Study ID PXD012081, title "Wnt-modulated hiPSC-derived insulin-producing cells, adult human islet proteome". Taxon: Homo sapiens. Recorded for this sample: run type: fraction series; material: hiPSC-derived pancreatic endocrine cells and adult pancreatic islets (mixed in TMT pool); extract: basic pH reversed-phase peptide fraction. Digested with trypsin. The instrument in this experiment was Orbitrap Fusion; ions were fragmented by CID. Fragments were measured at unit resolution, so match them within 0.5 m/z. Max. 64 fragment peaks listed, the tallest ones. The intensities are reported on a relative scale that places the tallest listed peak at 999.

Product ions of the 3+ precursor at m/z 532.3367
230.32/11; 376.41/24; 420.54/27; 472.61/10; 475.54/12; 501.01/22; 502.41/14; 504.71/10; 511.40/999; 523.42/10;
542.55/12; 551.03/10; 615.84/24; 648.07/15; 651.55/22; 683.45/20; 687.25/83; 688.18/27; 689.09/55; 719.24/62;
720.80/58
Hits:
1) [+229.1629]-AFM[+15.9949]GPLK[+229.1629]K[+229.1629] (0.90)
Elemental formula: C66[13C]12H130N13[15N]3O16S; Intensity explained: 3%; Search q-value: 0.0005; From protein: Large ribosomal subunit protein uL3 (RPL3, P39023); Precursor neutral mass: 1593.988 Da; Residues the ladder does not order: A1-M3, G4-K7
Ion assignments: 376.41 = y1; 501.01 = y5 2+